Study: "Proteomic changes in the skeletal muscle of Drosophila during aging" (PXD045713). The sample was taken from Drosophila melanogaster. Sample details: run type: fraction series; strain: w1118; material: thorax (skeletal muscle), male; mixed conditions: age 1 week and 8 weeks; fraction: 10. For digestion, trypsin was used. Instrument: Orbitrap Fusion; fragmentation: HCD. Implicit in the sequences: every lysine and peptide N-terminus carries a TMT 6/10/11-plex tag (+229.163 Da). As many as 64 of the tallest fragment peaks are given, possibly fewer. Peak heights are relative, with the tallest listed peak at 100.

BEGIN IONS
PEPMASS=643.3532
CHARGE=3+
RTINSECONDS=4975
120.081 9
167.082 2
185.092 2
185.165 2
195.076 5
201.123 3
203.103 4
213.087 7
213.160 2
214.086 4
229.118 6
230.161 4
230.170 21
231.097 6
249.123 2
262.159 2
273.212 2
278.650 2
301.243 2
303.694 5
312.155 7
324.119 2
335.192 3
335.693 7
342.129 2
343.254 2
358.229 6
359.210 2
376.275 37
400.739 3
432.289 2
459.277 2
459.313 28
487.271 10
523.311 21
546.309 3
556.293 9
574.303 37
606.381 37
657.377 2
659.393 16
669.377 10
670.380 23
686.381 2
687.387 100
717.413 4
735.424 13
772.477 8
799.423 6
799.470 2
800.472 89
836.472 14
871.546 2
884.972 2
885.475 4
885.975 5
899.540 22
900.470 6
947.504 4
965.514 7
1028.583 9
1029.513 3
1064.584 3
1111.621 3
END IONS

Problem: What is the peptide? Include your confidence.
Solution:
1) QESLIVETEFM[+15.9949]K: high

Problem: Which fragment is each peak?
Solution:
| m/z | ion |
|---|---|
| 120.08 | immonium F |
| 185.17 | int. IV-CO |
| 201.12 | int. SL |
| 203.10 | int. ET-CO |
| 213.09 | int. ET-H2O |
| 213.16 | int. IV |
| 229.12 | int. VE |
| 230.16 | y2-CH4SO++ |
| 230.17 | cleaved tag |
| 231.10 | int. ET |
| 262.16 | y2++ |
| 303.69 | y3-CH4SO++ |
| 335.69 | y3++ |
| 358.23 | b1+ |
| 376.28 | y1+ |
| 459.28 | a2+ |
| 459.31 | y2-CH4SO+ |
| 487.27 | b2+ |
| 523.31 | y2+ |
| 546.31 | a3+ |
| 556.29 | b3-H2O+ |
| 574.30 | b3+ |
| 606.38 | y3-CH4SO+ |
| 659.39 | a4+ |
| 669.38 | b4-H2O+ |
| 670.38 | y3+ |
| 687.39 | b4+ |
| 735.42 | y4-CH4SO+ |
| 772.48 | a5+ |
| 799.42 | y4+ |
| 800.47 | b5+ |
| 836.47 | y5-CH4SO+ |
| 871.55 | a6+ |
| 899.54 | b6+ |
| 900.47 | y5+ |
| 965.51 | y6-CH4SO+ |
| 1028.58 | b7+ |
| 1029.51 | y6+ |
| 1064.58 | y7-CH4SO+ |
| 1111.62 | b8-H2O+ |

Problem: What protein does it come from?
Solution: Aldehyde dehydrogenase type III, isoform Q (Aldh-III, A0A0C4DHC8), residues 123 to 134 (not unique: other genes encoding it, 1).